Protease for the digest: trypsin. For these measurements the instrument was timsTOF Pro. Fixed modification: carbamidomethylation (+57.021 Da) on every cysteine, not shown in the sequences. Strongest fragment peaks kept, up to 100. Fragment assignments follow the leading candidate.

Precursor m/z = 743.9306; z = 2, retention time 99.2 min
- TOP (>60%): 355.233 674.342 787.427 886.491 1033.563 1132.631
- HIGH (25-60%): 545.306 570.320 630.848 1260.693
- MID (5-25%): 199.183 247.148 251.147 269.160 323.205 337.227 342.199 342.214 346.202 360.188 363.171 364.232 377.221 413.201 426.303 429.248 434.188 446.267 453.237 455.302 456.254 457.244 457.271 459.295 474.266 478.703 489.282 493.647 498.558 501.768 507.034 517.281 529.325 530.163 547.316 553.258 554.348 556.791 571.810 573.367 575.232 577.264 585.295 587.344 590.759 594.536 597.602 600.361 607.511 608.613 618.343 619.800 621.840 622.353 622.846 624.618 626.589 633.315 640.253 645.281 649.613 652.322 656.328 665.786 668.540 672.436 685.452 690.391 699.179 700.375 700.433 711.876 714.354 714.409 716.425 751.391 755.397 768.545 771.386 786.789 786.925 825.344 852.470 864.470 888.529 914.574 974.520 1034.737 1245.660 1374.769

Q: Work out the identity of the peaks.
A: y2 = 269.16, y4 = 545.31, y5 = 674.34, y6 = 787.43, y7 = 886.49, y8 = 1033.56, y8++ = 517.28, y9 = 1132.63, y10 = 1260.69, y10++ = 630.85, b3 = 355.23, b6 = 700.43, y2-H2O = 251.15, y3-H2O = 364.23, y5-H2O = 656.33, y10-H2O++ = 621.84, b3-H2O = 337.23, a2 = 199.18, a6 = 672.44, int(VLE) = 342.20, int(VFVL) = 459.30, int(QVFV) = 474.27

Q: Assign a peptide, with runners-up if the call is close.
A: {"ILQVFVLEYLHL": 0.99}

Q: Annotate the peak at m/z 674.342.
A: The ion y5 gives the peak at m/z 674.342; it corresponds to the last 5 residues (EYLHL), charge 1+.

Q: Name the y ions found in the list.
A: y2, y4, y5, y6, y7, y8, y9 and y10.

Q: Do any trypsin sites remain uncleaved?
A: No missed cleavages.